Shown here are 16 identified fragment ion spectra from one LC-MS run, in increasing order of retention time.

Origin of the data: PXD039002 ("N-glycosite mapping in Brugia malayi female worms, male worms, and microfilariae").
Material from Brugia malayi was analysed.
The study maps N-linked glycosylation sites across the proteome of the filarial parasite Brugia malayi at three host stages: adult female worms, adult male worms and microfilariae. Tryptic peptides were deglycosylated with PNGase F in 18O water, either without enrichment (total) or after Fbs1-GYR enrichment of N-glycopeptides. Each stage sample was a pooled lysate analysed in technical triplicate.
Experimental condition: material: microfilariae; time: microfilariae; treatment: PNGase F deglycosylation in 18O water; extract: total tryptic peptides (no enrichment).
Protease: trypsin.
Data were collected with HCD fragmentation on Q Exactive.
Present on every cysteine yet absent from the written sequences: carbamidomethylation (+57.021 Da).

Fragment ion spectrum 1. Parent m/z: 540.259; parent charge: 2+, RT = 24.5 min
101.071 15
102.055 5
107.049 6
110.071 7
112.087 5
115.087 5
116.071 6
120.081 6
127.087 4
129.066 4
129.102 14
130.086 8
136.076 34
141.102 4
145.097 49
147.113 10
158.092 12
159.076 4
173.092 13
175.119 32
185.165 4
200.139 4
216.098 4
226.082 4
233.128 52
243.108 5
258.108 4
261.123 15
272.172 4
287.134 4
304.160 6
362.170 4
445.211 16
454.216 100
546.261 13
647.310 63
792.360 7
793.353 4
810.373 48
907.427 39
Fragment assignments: 175.119 (y(1)), 304.160 (y(2)), 546.261 (y(4)), 647.310 (y(5)), 810.373 (y(6)), 907.427 (y(7)), 454.216 (y(7)++), 173.092 (b(2)), 158.092 (y(1)-NH3), 287.134 (y(2)-NH3), 792.360 (y(6)-H2O), 793.353 (y(6)-NH3), 445.211 (y(7)-H2O++), 145.097 (a(2)), 216.098 (int(TN)), 233.128 (int(PY-CO)), 243.108 (int(NQ)), 258.108 (int(QE)), 261.123 (int(PY)), 362.170 (int(PYT)), 101.071 (imm Q), 102.055 (imm E), 112.087 (imm R-NH3), 136.076 (imm Y)
Best match: TAPYTNQER (confidence 99%)
Mods: none
Bonds covered: 6 of 8
Species: Brugia malayi
Observed mass: 1078.503 Da

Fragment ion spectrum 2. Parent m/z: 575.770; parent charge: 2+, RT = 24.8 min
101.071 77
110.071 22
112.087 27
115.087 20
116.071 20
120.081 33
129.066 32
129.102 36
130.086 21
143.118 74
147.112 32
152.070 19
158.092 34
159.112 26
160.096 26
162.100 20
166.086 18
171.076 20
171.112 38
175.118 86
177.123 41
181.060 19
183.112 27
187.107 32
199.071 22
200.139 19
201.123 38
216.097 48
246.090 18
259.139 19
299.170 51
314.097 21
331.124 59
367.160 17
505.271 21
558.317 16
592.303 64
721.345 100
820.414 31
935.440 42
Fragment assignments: 175.118 (y(1)), 505.271 (y(5)), 592.303 (y(6)), 721.345 (y(7)), 820.414 (y(8)), 935.440 (y(9)), 216.097 (b(2)), 331.124 (b(3)), 158.092 (y(1)-NH3), 199.071 (b(2)-NH3), 314.097 (b(3)-NH3), 112.087 (imm R-NH3)
Best match: TNDVESGSSVR (confidence 99%)
Mods: none
Bonds covered: 6 of 10
Observed mass: 1149.525 Da

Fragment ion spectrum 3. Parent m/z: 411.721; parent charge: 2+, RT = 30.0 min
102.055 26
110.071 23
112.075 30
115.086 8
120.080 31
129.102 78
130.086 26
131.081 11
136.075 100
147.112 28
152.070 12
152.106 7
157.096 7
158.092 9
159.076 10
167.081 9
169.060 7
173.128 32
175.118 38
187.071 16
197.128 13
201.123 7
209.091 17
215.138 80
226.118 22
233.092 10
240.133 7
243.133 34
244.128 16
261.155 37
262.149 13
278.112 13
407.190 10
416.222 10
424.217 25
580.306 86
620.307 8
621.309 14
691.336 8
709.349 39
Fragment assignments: 147.112 (y(1)), 261.155 (y(2)), 424.217 (y(3)), 262.149 (y(4)++), 580.306 (y(5)), 709.349 (y(6)), 243.133 (b(2)), 129.102 (y(1)-H2O), 130.086 (y(1)-NH3), 244.128 (y(2)-NH3), 407.190 (y(3)-NH3), 691.336 (y(6)-H2O), 215.138 (a(2)), 157.096 (int(GV)), 159.076 (int(EG-CO)), 169.060 (int(EG-H2O)), 187.071 (int(EG)), 278.112 (int(YN)), 102.055 (imm E), 136.075 (imm Y)
Best match: LEGVYNK (confidence 99%)
Mods: none
Bonds covered: 6 of 6
Species: Brugia malayi
Observed mass: 821.427 Da

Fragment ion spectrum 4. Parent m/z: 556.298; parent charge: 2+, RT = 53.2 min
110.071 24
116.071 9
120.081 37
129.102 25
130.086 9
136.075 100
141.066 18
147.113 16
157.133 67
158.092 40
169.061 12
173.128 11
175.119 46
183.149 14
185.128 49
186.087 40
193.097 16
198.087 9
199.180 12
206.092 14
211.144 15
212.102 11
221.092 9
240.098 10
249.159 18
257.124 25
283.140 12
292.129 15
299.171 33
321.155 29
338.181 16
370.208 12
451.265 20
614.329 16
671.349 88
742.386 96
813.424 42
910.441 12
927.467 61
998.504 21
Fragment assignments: 175.119 (y(1)), 338.181 (y(2)), 451.265 (y(3)), 614.329 (y(4)), 671.349 (y(5)), 742.386 (y(6)), 813.424 (y(7)), 927.467 (y(8)), 998.504 (y(9)), 185.128 (b(2)), 299.171 (b(3)), 370.208 (b(4)), 158.092 (y(1)-NH3), 321.155 (y(2)-NH3), 910.441 (y(8)-NH3), 157.133 (a(2)), 186.087 (int(AN)), 193.097 (int(GY-CO)), 221.092 (int(GY)), 257.124 (int(ANA)), 292.129 (int(AGY)), 136.075 (imm Y)
Best match: LANAAGYLYR (confidence 99%)
Mods: none
Bonds covered: 9 of 9
Species: Brugia malayi
Observed mass: 1110.581 Da

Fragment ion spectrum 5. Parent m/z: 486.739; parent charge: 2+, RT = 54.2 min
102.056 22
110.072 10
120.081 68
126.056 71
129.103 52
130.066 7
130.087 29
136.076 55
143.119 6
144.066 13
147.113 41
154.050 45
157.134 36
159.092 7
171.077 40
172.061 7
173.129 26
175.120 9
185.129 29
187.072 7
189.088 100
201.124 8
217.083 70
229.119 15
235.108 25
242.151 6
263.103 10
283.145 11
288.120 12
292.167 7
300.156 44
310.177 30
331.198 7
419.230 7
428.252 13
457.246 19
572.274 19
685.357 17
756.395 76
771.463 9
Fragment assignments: 147.113 (y(1)), 310.177 (y(2)), 457.246 (y(3)), 572.274 (y(4)), 685.357 (y(5)), 756.395 (y(6)), 217.083 (b(2)), 288.120 (b(3)), 129.103 (y(1)-H2O), 130.087 (y(1)-NH3), 292.167 (y(2)-H2O), 189.088 (a(2)), 157.134 (int(AL-CO)), 185.129 (int(AL)), 201.124 (int(LD-CO)), 229.119 (int(LD)), 235.108 (int(DF-CO)), 263.103 (int(DF)), 300.156 (int(ALD)), 102.056 (imm E), 120.081 (imm F), 136.076 (imm Y)
Best match: SEALDFYK (confidence 99%)
Mods: none
Bonds covered: 6 of 7
Species: Brugia malayi
Observed mass: 971.463 Da

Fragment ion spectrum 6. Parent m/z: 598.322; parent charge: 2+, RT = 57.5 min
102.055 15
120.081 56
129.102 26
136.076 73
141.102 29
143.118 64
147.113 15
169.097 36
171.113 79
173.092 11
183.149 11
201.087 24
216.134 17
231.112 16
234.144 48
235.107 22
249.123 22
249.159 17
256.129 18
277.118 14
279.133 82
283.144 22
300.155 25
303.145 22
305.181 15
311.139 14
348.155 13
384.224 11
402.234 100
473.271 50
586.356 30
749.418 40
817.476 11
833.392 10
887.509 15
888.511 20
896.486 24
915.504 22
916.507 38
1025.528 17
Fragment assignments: 147.113 (y(1)), 234.144 (y(2)), 305.181 (y(3)), 402.234 (y(4)), 473.271 (y(5)), 586.356 (y(6)), 749.418 (y(7)), 896.486 (y(8)), 1025.528 (y(9)), 171.113 (b(2)), 300.155 (b(3)), 129.102 (y(1)-H2O), 216.134 (y(2)-H2O), 384.224 (y(4)-H2O), 143.118 (a(2)), 141.102 (int(AP-CO)), 169.097 (int(AP)), 173.092 (int(AE-CO)), 201.087 (int(AE)), 249.123 (int(EF-CO)), 256.129 (int(PAS)), 277.118 (int(EF)), 283.144 (int(FY-CO)), 311.139 (int(FY)), 348.155 (int(AEF)), 102.055 (imm E), 120.081 (imm F), 136.076 (imm Y)
Best match: VAEFYIAPASK (confidence 99%)
Mods: none
Bonds covered: 9 of 10
Species: Brugia malayi
Observed mass: 1194.629 Da

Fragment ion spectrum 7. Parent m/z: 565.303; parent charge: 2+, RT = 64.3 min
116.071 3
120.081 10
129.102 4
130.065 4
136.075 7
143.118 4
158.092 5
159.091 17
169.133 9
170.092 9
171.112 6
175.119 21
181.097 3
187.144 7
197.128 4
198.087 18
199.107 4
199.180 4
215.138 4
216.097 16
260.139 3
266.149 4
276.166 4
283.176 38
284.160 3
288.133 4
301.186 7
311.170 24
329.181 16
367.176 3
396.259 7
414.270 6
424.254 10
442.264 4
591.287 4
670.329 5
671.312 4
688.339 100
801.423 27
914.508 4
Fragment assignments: 175.119 (y(1)), 591.287 (y(4)), 688.339 (y(5)), 801.423 (y(6)), 914.508 (y(7)), 216.097 (b(3)), 329.181 (b(4)), 442.264 (b(5)), 158.092 (y(1)-NH3), 670.329 (y(5)-H2O), 671.312 (y(5)-NH3), 198.087 (b(3)-H2O), 311.170 (b(4)-H2O), 424.254 (b(5)-H2O), 301.186 (a(4)), 414.270 (a(5)), 171.112 (int(PT-CO)), 181.097 (int(PT-H2O)), 187.144 (int(TI-CO)), 197.128 (int(TI-H2O)), 199.107 (int(PT)), 215.138 (int(TI)), 260.139 (int(TW-CO)), 288.133 (int(TW)), 159.091 (imm W)
Best match: GGTIIPTWER (confidence 99%)
Mods: none
Bonds covered: 5 of 9
Species: Brugia malayi
Observed mass: 1128.591 Da

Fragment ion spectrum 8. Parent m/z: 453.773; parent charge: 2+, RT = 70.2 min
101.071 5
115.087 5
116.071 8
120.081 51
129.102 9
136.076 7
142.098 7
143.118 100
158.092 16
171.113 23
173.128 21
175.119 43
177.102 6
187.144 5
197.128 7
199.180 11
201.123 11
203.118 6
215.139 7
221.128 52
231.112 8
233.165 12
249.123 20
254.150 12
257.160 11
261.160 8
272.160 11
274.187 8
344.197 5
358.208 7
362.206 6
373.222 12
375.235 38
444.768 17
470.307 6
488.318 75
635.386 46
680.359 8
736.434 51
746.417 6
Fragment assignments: 175.119 (y(1)), 274.187 (y(2)), 375.235 (y(3)), 488.318 (y(4)), 635.386 (y(5)), 736.434 (y(6)), 171.113 (b(2)), 272.160 (b(3)), 158.092 (y(1)-NH3), 257.160 (y(2)-NH3), 358.208 (y(3)-NH3), 470.307 (y(4)-H2O), 254.150 (b(3)-H2O), 143.118 (a(2)), 444.768 (p-H2O++), 173.128 (int(TV-CO)), 187.144 (int(LT-CO)), 197.128 (int(LT-H2O)), 201.123 (int(TV)), 215.139 (int(LT)), 221.128 (int(TF-CO)), 231.112 (int(TF-H2O)), 233.165 (int(FL-CO)), 249.123 (int(TF)), 261.160 (int(FL)), 344.197 (int(LTF-H2O)), 362.206 (int(LTF)), 120.081 (imm F)
Best match: GLTFLTVR (confidence 99%)
Mods: none
Bonds covered: 6 of 7
Species: Brugia malayi
Observed mass: 905.531 Da

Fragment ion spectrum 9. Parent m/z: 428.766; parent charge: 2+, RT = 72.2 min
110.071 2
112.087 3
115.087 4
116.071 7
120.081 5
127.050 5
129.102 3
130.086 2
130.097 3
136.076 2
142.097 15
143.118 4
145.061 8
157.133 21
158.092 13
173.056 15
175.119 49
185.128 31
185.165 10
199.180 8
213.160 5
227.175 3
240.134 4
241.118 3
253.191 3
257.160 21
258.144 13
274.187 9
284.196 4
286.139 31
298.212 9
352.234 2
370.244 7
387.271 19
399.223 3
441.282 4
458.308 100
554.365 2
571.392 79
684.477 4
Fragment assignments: 175.119 (y(1)), 274.187 (y(2)), 387.271 (y(3)), 458.308 (y(4)), 571.392 (y(5)), 684.477 (y(6)), 173.056 (b(2)), 286.139 (b(3)), 399.223 (b(4)), 158.092 (y(1)-NH3), 257.160 (y(2)-NH3), 370.244 (y(3)-NH3), 441.282 (y(4)-NH3), 554.365 (y(5)-NH3), 145.061 (a(2)), 258.144 (a(3)), 157.133 (int(IA-CO)), 185.128 (int(IA)), 185.165 (int(LV-CO)), 199.180 (int(LI-CO)), 213.160 (int(LV)), 227.175 (int(LI)), 284.196 (int(GLI)), 298.212 (int(LIA)), 112.087 (imm R-NH3)
Best match: DGLIALVR (confidence 99%)
Mods: none
Bonds covered: 6 of 7
Species: Brugia malayi
Observed mass: 855.517 Da

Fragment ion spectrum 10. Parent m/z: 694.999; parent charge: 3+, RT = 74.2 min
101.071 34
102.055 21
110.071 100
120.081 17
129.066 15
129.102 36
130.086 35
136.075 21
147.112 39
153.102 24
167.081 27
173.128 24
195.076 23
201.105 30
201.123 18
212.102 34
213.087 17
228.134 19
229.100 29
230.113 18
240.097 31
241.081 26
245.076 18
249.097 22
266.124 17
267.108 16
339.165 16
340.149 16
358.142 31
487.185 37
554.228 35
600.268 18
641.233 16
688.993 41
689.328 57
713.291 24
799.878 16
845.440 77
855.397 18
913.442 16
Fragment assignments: 147.112 (y(1)), 845.440 (y(7)), 799.878 (y(13)++), 913.442 (y(15)++), 129.102 (y(1)-H2O), 130.086 (y(1)-NH3), 855.397 (y(14)-NH3++), 240.097 (b(2)-H2O), 241.081 (b(2)-NH3), 339.165 (b(3)-H2O), 340.149 (b(3)-NH3), 713.291 (b(6)-H2O), 554.228 (b(9)-H2O++), 101.071 (a(1)), 230.113 (a(2)), 688.993 (p-H2O+++), 689.328 (p-NH3+++), 201.105 (int(PM-CO)), 228.134 (int(VQ)), 229.100 (int(PM)), 245.076 (int(DE)), 249.097 (int(EH-H2O)), 266.124 (int(HQ)), 267.108 (int(EH)), 358.142 (int(PME)), 487.185 (int(PMEE)), 600.268 (int(PMEEL)), 102.055 (imm E), 110.071 (imm H)
Best match: QEVQMDEHQIPMEELVK (confidence 90%)
Mods: none
Bonds covered: 4 of 16
Species: Brugia malayi
Observed mass: 2081.975 Da

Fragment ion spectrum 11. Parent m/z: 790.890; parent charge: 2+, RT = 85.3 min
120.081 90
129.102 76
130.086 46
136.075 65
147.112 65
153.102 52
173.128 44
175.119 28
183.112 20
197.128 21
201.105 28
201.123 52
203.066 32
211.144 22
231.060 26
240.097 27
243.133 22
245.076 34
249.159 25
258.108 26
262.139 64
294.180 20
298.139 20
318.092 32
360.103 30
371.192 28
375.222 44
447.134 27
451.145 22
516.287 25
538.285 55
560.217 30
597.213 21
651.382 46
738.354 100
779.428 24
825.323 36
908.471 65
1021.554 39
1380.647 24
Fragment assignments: 147.112 (y(1)), 262.139 (y(2)), 375.222 (y(3)), 538.285 (y(4)), 779.428 (y(6)), 908.471 (y(7)), 1021.554 (y(8)), 1380.647 (y(11)), 201.123 (b(2)), 560.217 (b(5)), 129.102 (y(1)-H2O), 130.086 (y(1)-NH3), 183.112 (b(2)-H2O), 298.139 (b(3)-H2O), 173.128 (a(2)), 203.066 (int(SD)), 231.060 (int(DD)), 240.097 (int(EQ-H2O)), 243.133 (int(EI)), 245.076 (int(DE)), 258.108 (int(EQ)), 318.092 (int(SDD)), 360.103 (int(DDE)), 371.192 (int(IEQ)), 447.134 (int(SDDE)), 136.075 (imm Y)
Best match: LSDDEIEQLYLDK (confidence 99%)
Mods: none
Bonds covered: 8 of 12
Observed mass: 1579.765 Da

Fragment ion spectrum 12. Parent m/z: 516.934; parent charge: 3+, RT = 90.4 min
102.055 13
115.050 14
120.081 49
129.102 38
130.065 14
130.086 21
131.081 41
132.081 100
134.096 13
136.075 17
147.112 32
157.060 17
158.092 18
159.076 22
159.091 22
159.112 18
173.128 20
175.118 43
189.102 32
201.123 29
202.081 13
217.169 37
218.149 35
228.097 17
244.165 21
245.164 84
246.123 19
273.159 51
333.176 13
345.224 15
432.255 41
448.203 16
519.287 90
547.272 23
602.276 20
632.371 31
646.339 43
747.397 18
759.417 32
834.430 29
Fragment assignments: 175.118 (y(1)), 345.224 (y(3)), 432.255 (y(4)), 519.287 (y(5)), 632.371 (y(6)), 747.397 (y(7)), 834.430 (y(8)), 159.076 (b(2)), 602.276 (b(6)), 158.092 (y(1)-NH3), 131.081 (a(2)), 244.165 (a(3)), 102.055 (imm E)
Best match: SALSNELSDLSSAVR (confidence 99%)
Mods: none
Bonds covered: 9 of 14
Species: Brugia malayi
Observed mass: 1547.780 Da

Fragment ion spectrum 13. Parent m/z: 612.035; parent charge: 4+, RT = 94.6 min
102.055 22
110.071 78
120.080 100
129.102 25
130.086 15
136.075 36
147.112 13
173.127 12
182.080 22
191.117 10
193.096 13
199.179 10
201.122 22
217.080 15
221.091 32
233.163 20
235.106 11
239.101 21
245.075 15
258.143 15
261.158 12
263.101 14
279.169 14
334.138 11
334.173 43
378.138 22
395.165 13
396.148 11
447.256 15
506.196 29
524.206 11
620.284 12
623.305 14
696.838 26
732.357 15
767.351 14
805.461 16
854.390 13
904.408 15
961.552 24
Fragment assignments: 147.112 (y(1)), 620.284 (y(5)), 767.351 (y(6)), 904.408 (y(7)), 623.305 (y(10)++), 696.838 (y(11)++), 732.357 (y(12)++), 854.390 (y(14)++), 396.148 (b(3)), 524.206 (b(4)), 129.102 (y(1)-H2O), 130.086 (y(1)-NH3), 258.143 (y(2)-H2O), 378.138 (b(3)-H2O), 506.196 (b(4)-H2O), 102.055 (a(1)), 217.080 (int(TD)), 235.106 (int(FS)), 245.075 (int(DE)), 263.101 (int(FD)), 334.138 (int(AFD)), 395.165 (int(EHQ)), 110.071 (imm H), 120.080 (imm F)
Best match: EEHQLTDEAFDILHFSQEEK (confidence 99%)
Mods: none
Bonds covered: 10 of 19
Observed mass: 2444.111 Da

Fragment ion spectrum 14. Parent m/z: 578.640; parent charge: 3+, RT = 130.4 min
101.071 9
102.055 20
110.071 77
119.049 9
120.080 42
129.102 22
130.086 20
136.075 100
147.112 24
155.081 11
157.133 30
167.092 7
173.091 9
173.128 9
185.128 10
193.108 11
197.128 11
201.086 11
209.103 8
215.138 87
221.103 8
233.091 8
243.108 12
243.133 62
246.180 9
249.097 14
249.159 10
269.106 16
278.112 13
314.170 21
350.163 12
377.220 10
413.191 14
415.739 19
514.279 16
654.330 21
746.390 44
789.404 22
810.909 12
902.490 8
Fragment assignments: 147.112 (y(1)), 246.180 (y(2)), 377.220 (y(3)), 514.279 (y(4)), 789.404 (y(6)), 902.490 (y(7)), 654.330 (y(10)++), 746.390 (y(12)++), 810.909 (y(13)++), 243.133 (b(2)), 314.170 (b(3)), 129.102 (y(1)-H2O), 130.086 (y(1)-NH3), 215.138 (a(2)), 157.133 (int(AI-CO)), 173.091 (int(EA-CO)), 185.128 (int(AI)), 201.086 (int(EA)), 243.108 (int(NQ)), 269.106 (int(HM)), 278.112 (int(YN)), 413.191 (int(FQH)), 101.071 (imm Q), 102.055 (imm E), 110.071 (imm H), 120.080 (imm F), 136.075 (imm Y)
Best match: LEAIYNQLFQHMVK (confidence 99%)
Mods: none
Bonds covered: 10 of 13
Species: Brugia malayi
Observed mass: 1732.898 Da

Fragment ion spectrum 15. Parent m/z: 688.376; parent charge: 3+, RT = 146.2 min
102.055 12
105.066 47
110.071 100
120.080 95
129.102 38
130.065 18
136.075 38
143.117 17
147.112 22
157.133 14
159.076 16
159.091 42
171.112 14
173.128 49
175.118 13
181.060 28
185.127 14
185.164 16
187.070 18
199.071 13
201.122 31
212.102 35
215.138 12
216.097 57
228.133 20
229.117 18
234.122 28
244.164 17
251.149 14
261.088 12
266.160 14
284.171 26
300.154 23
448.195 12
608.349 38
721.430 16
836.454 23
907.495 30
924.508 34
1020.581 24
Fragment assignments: 147.112 (y(1)), 284.171 (y(2)), 608.349 (y(5)), 721.430 (y(6)), 836.454 (y(7)), 907.495 (y(8)), 1020.581 (y(9)), 924.508 (y(18)++), 216.097 (b(2)), 129.102 (y(1)-H2O), 266.160 (y(2)-H2O), 199.071 (b(2)-NH3), 228.133 (int(GGI)), 300.154 (int(IDA)), 110.071 (imm H)
Best match: SQGGIDALTSLIADLPNIHK (confidence 90%)
Mods: none
Bonds covered: 8 of 19
Observed mass: 2062.106 Da

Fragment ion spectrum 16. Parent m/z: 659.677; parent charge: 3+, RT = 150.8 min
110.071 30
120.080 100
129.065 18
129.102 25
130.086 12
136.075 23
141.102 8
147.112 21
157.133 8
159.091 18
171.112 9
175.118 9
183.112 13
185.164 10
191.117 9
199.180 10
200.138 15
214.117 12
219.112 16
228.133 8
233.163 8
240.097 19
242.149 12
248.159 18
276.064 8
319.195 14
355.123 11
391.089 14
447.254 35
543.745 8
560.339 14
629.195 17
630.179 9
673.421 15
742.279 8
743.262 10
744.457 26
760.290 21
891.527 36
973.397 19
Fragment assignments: 147.112 (y(1)), 248.159 (y(2)), 319.195 (y(3)), 447.254 (y(5)), 560.339 (y(6)), 673.421 (y(7)), 744.457 (y(8)), 891.527 (y(9)), 760.290 (b(6)), 973.397 (b(8)), 129.102 (y(1)-H2O), 130.086 (y(1)-NH3), 240.097 (b(2)-NH3), 355.123 (b(3)-NH3), 629.195 (b(5)-H2O), 630.179 (b(5)-NH3), 742.279 (b(6)-H2O), 743.262 (b(6)-NH3), 129.065 (int(GA)), 171.112 (int(LG)), 191.117 (int(FA-CO)), 200.138 (int(NI-CO)), 214.117 (int(VN)), 219.112 (int(FA)), 228.133 (int(NI)), 242.149 (int(LGA)), 276.064 (int(DC)), 391.089 (int(DCD)), 120.080 (imm F)
Best match: QQDCDLVNIFALLGAATK (confidence 99%)
Mods: only the fixed ones
Bonds covered: 10 of 17
Species: Brugia malayi
Observed mass: 1976.009 Da